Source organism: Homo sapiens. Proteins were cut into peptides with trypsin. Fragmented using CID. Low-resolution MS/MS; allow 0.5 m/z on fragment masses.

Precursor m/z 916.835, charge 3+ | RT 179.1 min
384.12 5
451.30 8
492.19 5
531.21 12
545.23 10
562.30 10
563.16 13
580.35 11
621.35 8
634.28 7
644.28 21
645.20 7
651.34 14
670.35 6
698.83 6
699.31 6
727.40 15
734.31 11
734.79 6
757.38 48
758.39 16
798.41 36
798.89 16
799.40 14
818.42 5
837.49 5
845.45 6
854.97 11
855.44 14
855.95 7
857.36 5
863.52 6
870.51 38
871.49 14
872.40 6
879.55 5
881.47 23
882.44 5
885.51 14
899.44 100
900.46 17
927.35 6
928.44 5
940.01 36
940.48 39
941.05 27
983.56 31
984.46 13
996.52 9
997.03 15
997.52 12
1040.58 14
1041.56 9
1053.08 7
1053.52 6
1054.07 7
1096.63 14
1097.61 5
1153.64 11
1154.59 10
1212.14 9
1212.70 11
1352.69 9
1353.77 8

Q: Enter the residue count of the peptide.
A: Peptide length = 25 residues.

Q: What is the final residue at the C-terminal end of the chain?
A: K, lysine.

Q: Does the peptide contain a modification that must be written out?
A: Yes, this peptide carries acetylation on the N-terminus, oxidation on M6, oxidation on M23 and a TMTpro tag on K25.

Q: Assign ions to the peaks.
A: 451.30 -> y1+ +K(+304.21) | 580.35 -> y2+ +E | 727.40 -> y3+ +M(+15.99) | 798.41 -> y4+ +A | 983.56 -> y6+ +GQ | 492.19 -> y6++ | 1096.63 -> y7+ +L | 670.35 -> y10++ +GSV | 698.83 -> y11++ +G | 798.89 -> y13++ +QA | 855.44 -> y14++ +L | 940.48 -> y16++ +GL | 997.03 -> y17++ +L | 1053.08 -> y18++ +L | 1212.14 -> y21++ +GM(+15.99)L | 384.12 -> b5+ | 531.21 -> b6+ +M(+15.99) | 644.28 -> b7+ +L | 757.38 -> b8+ +L | 870.51 -> b9+ +L | 927.35 -> b10+ +G | 1040.58 -> b11+ +L | 1153.64 -> b12+ +L | 1352.69 -> b14+ +QA | 562.30 -> y2-H2O+ | 734.31 -> y12++ or b16++ | 645.20 -> b7+ isotope | 758.39 -> b8+ isotope | 871.49 -> b9+ isotope | 984.46 -> y6+ isotope | 1041.56 -> b11+ isotope | 1097.61 -> y7+ isotope | 1154.59 -> b12+ isotope | 1353.77 -> b14+ isotope

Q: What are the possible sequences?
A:
- (+42.01)-AAAAGM(+15.99)LLLGLLQAGGSVLGQAM(+15.99)EK(+304.21) (firm, 98%)

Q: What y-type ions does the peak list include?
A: y1, y2, y3, y4, y6, y7, y10, y11, y13, y14, y16, y17, y18 and y21.

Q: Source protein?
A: Lanosterol 14-alpha demethylase (CYP51A1, Q16850), residues 2 to 26.

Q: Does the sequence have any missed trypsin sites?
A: Zero.